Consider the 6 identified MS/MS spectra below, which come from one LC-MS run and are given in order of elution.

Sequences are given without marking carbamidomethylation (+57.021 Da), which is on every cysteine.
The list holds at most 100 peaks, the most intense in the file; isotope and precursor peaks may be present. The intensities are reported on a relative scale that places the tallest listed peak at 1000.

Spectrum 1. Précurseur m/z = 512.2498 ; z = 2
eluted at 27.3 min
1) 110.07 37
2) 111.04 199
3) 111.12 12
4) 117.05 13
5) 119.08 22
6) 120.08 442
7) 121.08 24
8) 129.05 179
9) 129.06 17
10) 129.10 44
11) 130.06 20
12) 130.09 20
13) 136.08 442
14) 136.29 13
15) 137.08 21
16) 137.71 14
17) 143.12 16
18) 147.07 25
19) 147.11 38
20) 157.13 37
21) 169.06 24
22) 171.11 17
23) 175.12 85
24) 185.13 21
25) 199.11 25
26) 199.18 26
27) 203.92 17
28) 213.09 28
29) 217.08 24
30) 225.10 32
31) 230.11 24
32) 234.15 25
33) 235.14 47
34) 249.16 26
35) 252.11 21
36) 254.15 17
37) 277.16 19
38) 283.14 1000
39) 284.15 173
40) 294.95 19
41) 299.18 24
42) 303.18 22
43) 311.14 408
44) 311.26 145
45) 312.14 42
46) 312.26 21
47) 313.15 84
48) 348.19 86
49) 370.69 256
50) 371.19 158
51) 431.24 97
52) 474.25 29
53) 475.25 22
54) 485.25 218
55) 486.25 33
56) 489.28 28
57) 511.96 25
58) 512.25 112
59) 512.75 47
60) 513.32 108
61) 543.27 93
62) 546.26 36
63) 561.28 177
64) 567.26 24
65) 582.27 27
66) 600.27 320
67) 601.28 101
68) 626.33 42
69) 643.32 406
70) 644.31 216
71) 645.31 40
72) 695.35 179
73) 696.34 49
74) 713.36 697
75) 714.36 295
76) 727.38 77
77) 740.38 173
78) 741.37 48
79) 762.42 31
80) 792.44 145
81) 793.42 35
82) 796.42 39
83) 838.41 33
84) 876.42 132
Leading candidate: FYIDHNSK
Reliability: 99%
Monoisotopic mass: 1022.4821 Da; Protein: E3 ubiquitin-protein ligase NEDD4-like (NEDD4L, Q96PU5); Residues: 565-572; Protein's organism: Homo sapiens; Order not fixed by the main ion series: none
Marked peaks: H immonium (110.07) | F immonium (120.08) | F immonium 13C (121.08) | y1-18 (129.10) | y1-17 (130.09) | Y immonium (136.08) | Y immonium 13C (137.08) | y1 (147.11) | y2 (234.15) | internal YI-28 (249.16) | internal HN (252.11) | internal YI (277.16) | a2 (283.14) | a2 13C (284.15) | b2 (311.14) | b2 13C (312.14) | y3 (348.19) | y4 (485.25) | y4 13C (486.25) | parent(2+) (512.25) | parent(2+) 13C (512.75) | y5-18 (582.27) | y5 (600.27) | y5 13C (601.28) | y6-18 (695.35) | y6 (713.36) | y6 13C (714.36) | y7 (876.42)

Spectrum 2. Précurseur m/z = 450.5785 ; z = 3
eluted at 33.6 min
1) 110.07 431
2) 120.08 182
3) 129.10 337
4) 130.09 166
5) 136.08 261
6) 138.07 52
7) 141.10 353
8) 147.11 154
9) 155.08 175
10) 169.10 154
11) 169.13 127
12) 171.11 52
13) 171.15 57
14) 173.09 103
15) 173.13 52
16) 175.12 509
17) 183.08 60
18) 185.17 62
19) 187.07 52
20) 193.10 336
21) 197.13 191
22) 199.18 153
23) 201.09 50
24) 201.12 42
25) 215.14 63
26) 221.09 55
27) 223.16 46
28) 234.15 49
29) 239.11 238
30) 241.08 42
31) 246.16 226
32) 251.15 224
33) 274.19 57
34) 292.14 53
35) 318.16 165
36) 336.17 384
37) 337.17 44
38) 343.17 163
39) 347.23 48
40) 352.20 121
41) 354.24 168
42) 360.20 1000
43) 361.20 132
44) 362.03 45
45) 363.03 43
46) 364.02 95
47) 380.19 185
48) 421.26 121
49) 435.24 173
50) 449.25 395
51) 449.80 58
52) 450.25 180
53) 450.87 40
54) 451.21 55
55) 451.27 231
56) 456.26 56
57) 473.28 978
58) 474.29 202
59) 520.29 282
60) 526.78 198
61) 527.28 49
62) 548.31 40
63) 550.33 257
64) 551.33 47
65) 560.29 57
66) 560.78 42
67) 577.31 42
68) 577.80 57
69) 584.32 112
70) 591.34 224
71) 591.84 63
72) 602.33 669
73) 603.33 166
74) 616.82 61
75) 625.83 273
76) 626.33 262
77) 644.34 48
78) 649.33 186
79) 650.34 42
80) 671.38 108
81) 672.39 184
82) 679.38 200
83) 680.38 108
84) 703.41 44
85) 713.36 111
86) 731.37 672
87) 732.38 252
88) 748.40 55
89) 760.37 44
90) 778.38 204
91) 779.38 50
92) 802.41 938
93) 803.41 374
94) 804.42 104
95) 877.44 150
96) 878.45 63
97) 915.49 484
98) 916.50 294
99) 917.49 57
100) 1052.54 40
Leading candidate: VPTHLAEELNAR
Reliability: 99%
Monoisotopic mass: 1348.7099 Da; Protein: E3 ubiquitin-protein ligase NEDD4 (NEDD4, P46934); Residues: 712-723; Protein's organism: Homo sapiens; Order not fixed by the main ion series: none
Marked peaks: H immonium (110.07) | a2 (169.13) | internal AE-28 (173.09) | y1 (175.12) | internal AE-18 (183.08) | b2 (197.13) | internal AE (201.09) | internal HL-28 (223.16) | internal TH (239.11) | y2 (246.16) | internal HL (251.15) | internal PTH-18 (318.16) | internal PTH (336.17) | internal PTH 13C (337.17) | y3-17 (343.17) | internal THL (352.20) | y3 (360.20) | y3 13C (361.20) | b4 (435.24) | internal PTHL (449.25) | internal PTHL 13C (450.25) | y4-17 (456.26) | y4 (473.28) | y4 13C (474.29) | internal PTHLA (520.29) | y9(2+) (526.78) | y9(2+) 13C (527.28) | y10(2+) (577.31) | y10(2+) 13C (577.80) | y5-18 (584.32) | y5 (602.33) | y5 13C (603.33) | y11-18(2+) (616.82) | y11(2+) (625.83) | y11(2+) 13C (626.33) | internal PTHLAE (649.33) | internal PTHLAE 13C (650.34) | y6-18 (713.36) | y6 (731.37) | y6 13C (732.38) | b7 (748.40) | y7 (802.41) | y7 13C (803.41) | y7 13C2 (804.42) | b8 (877.44) | b8 13C (878.45) | y8 (915.49) | y8 13C (916.50) | y8 13C2 (917.49)

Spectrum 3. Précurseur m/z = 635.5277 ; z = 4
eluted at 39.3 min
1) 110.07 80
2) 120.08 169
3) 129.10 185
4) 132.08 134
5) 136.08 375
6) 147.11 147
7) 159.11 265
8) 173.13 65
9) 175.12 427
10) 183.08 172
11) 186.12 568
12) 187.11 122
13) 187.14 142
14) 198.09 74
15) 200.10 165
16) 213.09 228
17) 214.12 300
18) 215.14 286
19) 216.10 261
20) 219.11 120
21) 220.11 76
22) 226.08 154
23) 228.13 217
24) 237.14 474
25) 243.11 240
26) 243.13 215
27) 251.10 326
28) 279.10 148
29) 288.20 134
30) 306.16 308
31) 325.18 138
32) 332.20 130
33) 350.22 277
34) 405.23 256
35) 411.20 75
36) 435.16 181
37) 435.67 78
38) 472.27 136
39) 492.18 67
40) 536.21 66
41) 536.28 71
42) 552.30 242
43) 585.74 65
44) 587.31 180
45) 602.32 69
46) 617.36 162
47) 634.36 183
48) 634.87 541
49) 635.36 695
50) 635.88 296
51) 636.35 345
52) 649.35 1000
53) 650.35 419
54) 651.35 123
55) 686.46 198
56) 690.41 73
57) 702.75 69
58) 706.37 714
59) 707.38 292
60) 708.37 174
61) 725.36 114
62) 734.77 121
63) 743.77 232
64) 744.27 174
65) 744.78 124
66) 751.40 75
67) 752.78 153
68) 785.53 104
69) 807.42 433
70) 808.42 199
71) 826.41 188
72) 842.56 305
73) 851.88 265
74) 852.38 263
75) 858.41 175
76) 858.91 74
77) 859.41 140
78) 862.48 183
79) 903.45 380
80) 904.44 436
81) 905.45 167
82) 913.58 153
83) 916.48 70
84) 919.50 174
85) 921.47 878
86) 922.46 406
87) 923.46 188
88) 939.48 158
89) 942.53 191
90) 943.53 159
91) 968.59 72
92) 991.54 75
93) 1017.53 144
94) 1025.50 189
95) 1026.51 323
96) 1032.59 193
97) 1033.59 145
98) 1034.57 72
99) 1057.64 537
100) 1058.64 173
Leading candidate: QHCHYCGGSGMETINTGPFVMR
Reliability: 90%
Monoisotopic mass: 2538.0661 Da; Protein: DnaJ homolog subfamily A member 3, mitochondrial (DNAJA3, Q96EY1); Residues: 251-272; Protein's organism: Homo sapiens; Order not fixed by the main ion series: Q1-E12, T13-I14
Marked peaks: H immonium (110.07) | F immonium (120.08) | Y immonium (136.08) | y1 (175.12) | y2 (306.16) | y5(2+) (325.18) | y3 (405.23) | y4 (552.30) | y5 (649.35) | y5 13C (650.35) | y5 13C2 (651.35) | b12(2+) (702.75) | y6 (706.37) | y6 13C (707.38) | y7 (807.42) | y7 13C (808.42) | y8-18 (903.45) | y8-17 (904.44) | y8-17 13C (905.45) | y8 (921.47) | y8 13C (922.46) | y8 13C2 (923.46) | y9-17 (1017.53)

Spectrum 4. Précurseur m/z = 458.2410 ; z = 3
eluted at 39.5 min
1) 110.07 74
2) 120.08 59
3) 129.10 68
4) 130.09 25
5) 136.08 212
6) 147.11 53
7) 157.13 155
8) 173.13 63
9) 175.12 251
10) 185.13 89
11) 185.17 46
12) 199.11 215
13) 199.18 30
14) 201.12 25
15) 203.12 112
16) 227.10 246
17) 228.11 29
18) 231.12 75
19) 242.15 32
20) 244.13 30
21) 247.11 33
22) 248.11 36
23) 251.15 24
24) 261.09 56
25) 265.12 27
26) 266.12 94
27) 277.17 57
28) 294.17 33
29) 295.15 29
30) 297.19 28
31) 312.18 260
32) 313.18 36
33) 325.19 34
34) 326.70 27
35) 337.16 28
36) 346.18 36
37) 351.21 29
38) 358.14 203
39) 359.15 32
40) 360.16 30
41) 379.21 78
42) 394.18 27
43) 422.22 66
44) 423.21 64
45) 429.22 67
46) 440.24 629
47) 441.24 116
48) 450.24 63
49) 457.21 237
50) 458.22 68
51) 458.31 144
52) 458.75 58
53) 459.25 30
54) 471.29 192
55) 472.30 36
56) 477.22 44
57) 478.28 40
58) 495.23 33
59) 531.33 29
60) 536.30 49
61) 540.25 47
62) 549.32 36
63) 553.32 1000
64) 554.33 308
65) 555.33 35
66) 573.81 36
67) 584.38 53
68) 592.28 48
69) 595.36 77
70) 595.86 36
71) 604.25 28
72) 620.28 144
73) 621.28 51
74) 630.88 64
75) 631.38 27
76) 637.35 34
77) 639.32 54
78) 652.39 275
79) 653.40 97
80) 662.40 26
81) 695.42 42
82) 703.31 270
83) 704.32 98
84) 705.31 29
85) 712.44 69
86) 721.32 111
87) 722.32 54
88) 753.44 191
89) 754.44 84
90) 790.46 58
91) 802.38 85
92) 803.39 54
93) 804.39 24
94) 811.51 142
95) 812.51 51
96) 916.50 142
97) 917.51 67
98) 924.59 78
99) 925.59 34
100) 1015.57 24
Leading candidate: PEMVYTVLQHR
Reliability: 99%
Monoisotopic mass: 1371.6969 Da; Protein: Ankyrin repeat domain-containing protein 13A (ANKRD13A, Q8IZ07); Residues: 87-97; Protein's organism: Homo sapiens; Order not fixed by the main ion series: P1-E2
Marked peaks: H immonium (110.07) | Y immonium (136.08) | internal TV-28 (173.13) | y1 (175.12) | a2 (199.11) | internal TV (201.12) | internal MV-28 (203.12) | b2 (227.10) | b2 13C (228.11) | internal MV (231.12) | internal LQ (242.15) | internal YT-18 (247.11) | internal EM (261.09) | internal YT (265.12) | internal QH (266.12) | y4(2+) (277.17) | y2-18 (294.17) | y2-17 (295.15) | y2 (312.18) | y2 13C (313.18) | y5(2+) (326.70) | b3 (358.14) | b3 13C (359.15) | internal EMV (360.16) | internal LQH (379.21) | internal MVY (394.18) | y3-18 (422.22) | y3-17 (423.21) | y3 (440.24) | y3 13C (441.24) | y7-17(2+) (450.24) | internal VLQH (478.28) | internal MVYT (495.23) | y4-17 (536.30) | y4 (553.32) | y4 13C (554.33) | y4 13C2 (555.33) | y9(2+) (573.81) | a5 (592.28) | b5 (620.28) | b5 13C (621.28) | y5 (652.39) | y5 13C (653.40) | b6-18 (703.31) | b6-18 13C (704.32) | b6-18 13C2 (705.31) | b6 (721.32) | b6 13C (722.32) | y6 (753.44) | y6 13C (754.44) | b7-18 (802.38) | b7-18 13C (803.39) | b7-18 13C2 (804.39) | y7 (916.50) | y7 13C (917.51) | y8 (1015.57)

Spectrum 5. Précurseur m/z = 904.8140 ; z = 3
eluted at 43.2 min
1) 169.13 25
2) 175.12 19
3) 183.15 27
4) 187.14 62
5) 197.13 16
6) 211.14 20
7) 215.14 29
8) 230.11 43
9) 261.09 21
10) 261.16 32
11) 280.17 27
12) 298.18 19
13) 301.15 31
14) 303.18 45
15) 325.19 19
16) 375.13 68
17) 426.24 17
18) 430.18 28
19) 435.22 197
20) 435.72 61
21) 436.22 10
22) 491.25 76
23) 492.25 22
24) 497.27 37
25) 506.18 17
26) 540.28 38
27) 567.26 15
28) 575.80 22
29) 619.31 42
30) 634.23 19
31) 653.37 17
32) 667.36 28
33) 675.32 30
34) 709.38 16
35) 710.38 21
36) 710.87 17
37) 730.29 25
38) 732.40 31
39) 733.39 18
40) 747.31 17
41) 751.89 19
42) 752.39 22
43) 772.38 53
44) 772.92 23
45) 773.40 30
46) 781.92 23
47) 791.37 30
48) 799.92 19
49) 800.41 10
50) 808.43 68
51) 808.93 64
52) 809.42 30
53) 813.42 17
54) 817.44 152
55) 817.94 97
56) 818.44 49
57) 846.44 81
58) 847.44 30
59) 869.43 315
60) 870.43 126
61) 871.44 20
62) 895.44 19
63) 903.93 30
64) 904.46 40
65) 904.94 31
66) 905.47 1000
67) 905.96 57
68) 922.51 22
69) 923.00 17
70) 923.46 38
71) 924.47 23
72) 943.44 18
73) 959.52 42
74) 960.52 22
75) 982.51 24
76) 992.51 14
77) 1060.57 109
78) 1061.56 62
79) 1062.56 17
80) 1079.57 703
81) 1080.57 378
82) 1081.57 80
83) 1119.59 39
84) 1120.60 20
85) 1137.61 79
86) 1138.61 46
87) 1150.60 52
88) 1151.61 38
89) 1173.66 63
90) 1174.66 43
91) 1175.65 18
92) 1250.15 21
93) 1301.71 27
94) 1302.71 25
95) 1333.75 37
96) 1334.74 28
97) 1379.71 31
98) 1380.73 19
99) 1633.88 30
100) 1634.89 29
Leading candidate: TISGGSGPRPLNPVTQAPLPPGWEQR
Reliability: 99%
Monoisotopic mass: 2711.4143 Da; Protein: E3 ubiquitin-protein ligase Itchy homolog (ITCH, Q96J02); Residues: 310-335; Protein's organism: Homo sapiens; Order not fixed by the main ion series: T1-I2, S3-R9, P10-N12, P13-V14, T15-Q16, G22-E24
Marked peaks: y1 (175.12) | internal PL-28 (183.15) | a2 (187.14) | b2-18 (197.13) | internal PL (211.14) | b2 (215.14) | internal TQ (230.11) | internal PVT-18 (280.17) | internal PVT (298.18) | internal TQA (301.15) | y2 (303.18) | internal PLN (325.19) | internal PVTQ (426.24) | y7(2+) (435.22) | y7(2+) 13C (435.72) | y7(2+) 13C2 (436.22) | internal PVTQA (497.27) | y9(2+) (540.28) | internal PPGWE (567.26) | y10(2+) (575.80) | b14(2+) (667.36) | y5 (675.32) | b15-17(2+) (709.38) | y6 (772.38) | b16-18(2+) (772.92) | b16-17(2+) (773.40) | b16(2+) (781.92) | b17-18(2+) (808.43) | b17-18(2+) 13C (808.93) | b9 (813.42) | b17(2+) (817.44) | b17(2+) 13C (817.94) | b17(2+) 13C2 (818.44) | y7 (869.43) | y7 13C (870.43) | y7 13C2 (871.44) | b19(2+) (922.51) | y8 (982.51) | y9 (1079.57) | y9 13C (1080.57) | y9 13C2 (1081.57) | b12-18 (1119.59) | b12-18 13C (1120.60) | b12 (1137.61) | b12 13C (1138.61) | y10 (1150.60) | y12 (1379.71) | b17 (1633.88) | b17 13C (1634.89)

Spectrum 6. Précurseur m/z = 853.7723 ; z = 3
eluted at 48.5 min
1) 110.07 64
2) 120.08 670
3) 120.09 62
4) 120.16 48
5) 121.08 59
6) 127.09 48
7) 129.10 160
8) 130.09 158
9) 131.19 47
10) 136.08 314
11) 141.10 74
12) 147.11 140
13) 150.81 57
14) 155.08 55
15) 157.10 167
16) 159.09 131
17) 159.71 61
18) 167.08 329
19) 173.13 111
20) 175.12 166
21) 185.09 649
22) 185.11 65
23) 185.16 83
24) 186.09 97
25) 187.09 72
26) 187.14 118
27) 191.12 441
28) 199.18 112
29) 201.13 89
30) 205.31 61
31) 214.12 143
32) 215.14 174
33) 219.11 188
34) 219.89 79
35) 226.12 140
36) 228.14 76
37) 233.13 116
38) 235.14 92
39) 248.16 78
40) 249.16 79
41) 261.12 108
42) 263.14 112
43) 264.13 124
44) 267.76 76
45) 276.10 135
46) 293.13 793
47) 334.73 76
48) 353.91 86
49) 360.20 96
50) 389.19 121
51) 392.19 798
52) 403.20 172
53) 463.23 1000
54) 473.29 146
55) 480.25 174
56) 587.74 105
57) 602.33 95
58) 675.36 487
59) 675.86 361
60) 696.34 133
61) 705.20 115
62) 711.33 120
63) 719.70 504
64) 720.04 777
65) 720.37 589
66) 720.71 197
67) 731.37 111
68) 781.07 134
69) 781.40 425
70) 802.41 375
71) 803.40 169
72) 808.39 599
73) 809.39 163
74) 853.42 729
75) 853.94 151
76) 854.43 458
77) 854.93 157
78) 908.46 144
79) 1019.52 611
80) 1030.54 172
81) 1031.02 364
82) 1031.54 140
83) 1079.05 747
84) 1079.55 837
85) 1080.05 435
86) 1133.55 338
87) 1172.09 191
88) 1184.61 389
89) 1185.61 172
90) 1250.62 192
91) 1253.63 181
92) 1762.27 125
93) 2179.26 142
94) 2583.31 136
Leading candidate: AFPSPPPSSNLDVPTHLAEELNAR
Reliability: 90%
Monoisotopic mass: 2558.2765 Da; Protein: E3 ubiquitin-protein ligase NEDD4 (NEDD4, P46934); Residues: 700-723; Protein's organism: Homo sapiens; Order not fixed by the main ion series: A1-F2, P3-S4, P6-S8, S9-D12, V13-L17, N22-A23
Marked peaks: H immonium (110.07) | F immonium (120.08) | F immonium 13C (121.08) | y1 (175.12) | a2 (191.12) | b2 (219.11) | y3 (360.20) | b4 (403.20) | y4 (473.29) | y5 (602.33) | y12(2+) (675.36) | y12(2+) 13C (675.86) | y6 (731.37) | y22(3+) (781.07) | b8 (781.40) | y7 (802.41) | y19(2+) (1030.54) | y20(2+) (1079.05)

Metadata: The sample was prepared from Homo sapiens. For these spectra the fragmentation method was HCD.